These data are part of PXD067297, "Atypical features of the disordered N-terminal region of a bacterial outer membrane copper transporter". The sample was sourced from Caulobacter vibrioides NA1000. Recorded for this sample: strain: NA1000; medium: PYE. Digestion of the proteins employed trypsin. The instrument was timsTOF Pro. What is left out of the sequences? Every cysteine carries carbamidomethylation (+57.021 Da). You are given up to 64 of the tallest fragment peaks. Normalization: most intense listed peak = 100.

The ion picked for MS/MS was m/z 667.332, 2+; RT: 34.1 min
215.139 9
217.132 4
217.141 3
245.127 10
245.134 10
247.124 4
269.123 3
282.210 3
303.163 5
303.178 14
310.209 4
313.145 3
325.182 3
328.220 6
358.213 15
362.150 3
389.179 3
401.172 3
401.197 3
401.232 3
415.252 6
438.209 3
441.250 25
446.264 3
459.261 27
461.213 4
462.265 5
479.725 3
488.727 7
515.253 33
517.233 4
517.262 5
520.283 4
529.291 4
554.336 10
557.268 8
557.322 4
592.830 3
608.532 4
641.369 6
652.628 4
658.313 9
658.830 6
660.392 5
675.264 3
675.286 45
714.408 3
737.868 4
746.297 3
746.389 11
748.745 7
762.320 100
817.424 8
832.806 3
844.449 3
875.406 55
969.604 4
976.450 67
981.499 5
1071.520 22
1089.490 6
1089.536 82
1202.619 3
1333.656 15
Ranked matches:
1. MILTLSCPDQR | 0.99
PTMs: only the fixed ones
Explained intensity: 75%
Protein: Formyltetrahydrofolate deformylase (purU, A0A0H3CE68)
Location: 1-11
Measured neutral mass: 1332.649 Da
Residues whose order the peaks leave open: P8-D9, Q10-R11
Marked peaks:
762.320: y_6
1089.536: y_9
976.450: y_8
875.406: y_7
675.286: y_5
515.253: y_4
459.261: b_4
441.250: b_4-H2O
1071.520: y_9-H2O
358.213: b_3
1333.656: parent
303.178: y_2
554.336: b_5-H2O
245.134: b_2
215.139: int. LT
488.727: y_8^2
415.252: int. LTLS
641.369: b_6-H2O
658.830: parent-NH3^2
401.172: y_3-NH3
479.725: y_8-H2O^2
1202.619: y_10
438.209: y_7^2